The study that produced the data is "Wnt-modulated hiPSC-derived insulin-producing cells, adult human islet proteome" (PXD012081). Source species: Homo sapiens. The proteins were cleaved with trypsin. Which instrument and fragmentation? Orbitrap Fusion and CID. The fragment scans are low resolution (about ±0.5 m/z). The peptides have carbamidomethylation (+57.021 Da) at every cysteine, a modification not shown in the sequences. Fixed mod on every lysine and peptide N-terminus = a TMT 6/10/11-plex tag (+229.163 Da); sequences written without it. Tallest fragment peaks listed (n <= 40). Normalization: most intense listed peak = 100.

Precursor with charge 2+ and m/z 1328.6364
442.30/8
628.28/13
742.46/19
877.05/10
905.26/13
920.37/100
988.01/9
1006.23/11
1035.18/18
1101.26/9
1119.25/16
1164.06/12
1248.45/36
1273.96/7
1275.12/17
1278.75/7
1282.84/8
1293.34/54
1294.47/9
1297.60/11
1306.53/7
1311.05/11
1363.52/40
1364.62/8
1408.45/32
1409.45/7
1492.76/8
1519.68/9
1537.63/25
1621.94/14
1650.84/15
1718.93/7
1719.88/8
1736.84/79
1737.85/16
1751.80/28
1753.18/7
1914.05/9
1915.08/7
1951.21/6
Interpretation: VLGENYTLEDEEDSQICTVGR (secure, 99%)
Modifications: only the fixed ones | Calculated mass: 2655.2537 Da | Share of listed intensity explained: 79% | Observed mass: 2655.258 Da
Marked peaks:
920.37	y8
1736.84	b13
1293.34	y11
1363.52	b10
1248.45	b9
1408.45	y12
1751.80	y15
1537.63	y13
742.46	b5
1035.18	y9
1119.25	b8
1737.85	b13 M+1
1650.84	y14
628.28	b4
905.26	b6
1006.23	b7
1101.26	b8-18
1294.47	y11 M+1
1492.76	b11
1364.62	b10 M+1
1719.88	b13-17
442.30	b2
1409.45	y12 M+1